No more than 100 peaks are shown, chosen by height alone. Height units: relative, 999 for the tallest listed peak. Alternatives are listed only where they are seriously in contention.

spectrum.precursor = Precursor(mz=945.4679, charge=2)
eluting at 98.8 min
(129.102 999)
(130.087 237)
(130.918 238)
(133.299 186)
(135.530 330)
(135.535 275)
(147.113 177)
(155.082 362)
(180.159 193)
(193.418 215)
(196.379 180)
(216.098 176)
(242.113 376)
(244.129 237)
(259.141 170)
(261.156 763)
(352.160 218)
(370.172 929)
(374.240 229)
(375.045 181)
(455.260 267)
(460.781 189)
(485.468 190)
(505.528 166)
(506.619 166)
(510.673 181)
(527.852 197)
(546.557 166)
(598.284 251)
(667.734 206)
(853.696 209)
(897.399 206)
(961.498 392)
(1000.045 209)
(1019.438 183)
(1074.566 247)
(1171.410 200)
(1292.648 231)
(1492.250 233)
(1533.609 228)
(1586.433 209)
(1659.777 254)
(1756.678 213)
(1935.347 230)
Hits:
1) PGSQLDSMLGSLQSDLNK 99%
PTMs: none; Chemical formula: C78H132N22O30S; Calculated mass: 1888.9200 Da; Mass error: +0.6 ppm; Matched intensity: 45%; Backbone bonds with an ion: 8 of 17; Source protein: Paxillin (Pxn, Q8VI36); Neutral mass: 1888.921 Da; Residues the ladder does not order: P1-G2, L5-D6, S7-L9, G10-D15
Fragment matches:
- y1-H2O, 129.102
- b4, 370.172
- y2, 261.156
- y9, 961.498
- b3, 242.113
- b2, 155.082
- b6, 598.284
- y1-NH3, 130.087
- y2-NH3, 244.129
- y12, 1292.648
- y3, 374.240
- b4-H2O, 352.160
- y1, 147.113

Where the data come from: The sample under study is from Mus musculus. Epithelial cells were lysed in boiling SDS buffer, digested with LysC by FASP and fractionated by SAX into pH fractions. Mucus samples were prepared by FASP with guanidinium chloride. Analysis was by nanoLC-MS/MS on a Q Exactive. The sample: fraction: SAX fraction pH 3. Peptides were fragmented with HCD.